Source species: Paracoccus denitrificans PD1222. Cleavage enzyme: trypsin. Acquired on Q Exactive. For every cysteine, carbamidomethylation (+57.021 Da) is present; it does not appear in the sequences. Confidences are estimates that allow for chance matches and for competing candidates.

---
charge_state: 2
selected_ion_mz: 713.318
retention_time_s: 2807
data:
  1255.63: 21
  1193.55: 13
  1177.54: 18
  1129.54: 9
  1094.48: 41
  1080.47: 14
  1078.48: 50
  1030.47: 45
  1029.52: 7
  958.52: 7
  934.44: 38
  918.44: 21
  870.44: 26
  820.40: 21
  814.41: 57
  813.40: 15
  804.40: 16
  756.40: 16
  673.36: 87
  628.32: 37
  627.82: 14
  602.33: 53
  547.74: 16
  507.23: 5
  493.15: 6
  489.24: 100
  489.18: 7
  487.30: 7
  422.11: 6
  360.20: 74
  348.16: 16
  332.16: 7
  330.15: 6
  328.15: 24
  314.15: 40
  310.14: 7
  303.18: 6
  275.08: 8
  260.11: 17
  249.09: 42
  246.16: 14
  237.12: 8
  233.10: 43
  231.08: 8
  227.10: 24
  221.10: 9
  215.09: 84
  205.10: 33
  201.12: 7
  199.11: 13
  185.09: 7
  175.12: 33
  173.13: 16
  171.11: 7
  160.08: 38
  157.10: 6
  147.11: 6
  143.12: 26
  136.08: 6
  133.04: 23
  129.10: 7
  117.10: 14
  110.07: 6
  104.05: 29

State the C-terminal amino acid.
Arginine, symbol R.

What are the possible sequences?
MTVCNM[Oxidation]AIEGGAR (98%)

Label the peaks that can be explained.
175.12 y1, 246.16 y2, 303.18 y3, 360.20 y4, 489.24 y5, 602.33 y6, 673.36 y7, 820.40 y8, 934.44 y9, 1094.48 y10, 547.74 y10^2+, 1193.55 y11, 233.10 b2, 332.16 b3, 756.40 y8-CH4SO, 870.44 y9-CH4SO, 1030.47 y10-CH4SO, 1129.54 y11-CH4SO, 215.09 b2-H2O, 314.15 b3-H2O, 205.10 a2, 173.13 int(TV-CO), 201.12 int(TV), 260.11 int(VC), 275.08 int(CN), 422.11 int(CNM[Oxidation]), 493.15 int(CNM[Oxidation]A), 104.05 immonium M, 133.04 immonium C(cam)

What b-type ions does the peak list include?
b2 and b3.

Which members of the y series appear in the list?
y1, y2, y3, y4, y5, y6, y7, y8, y9, y10 and y11.

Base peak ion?
m/z 489.24 = y5; the last 5 residues (EGGAR), charge 1+.

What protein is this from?
3-isopropylmalate dehydratase large subunit (leuC, A1B513), residues 226 to 238.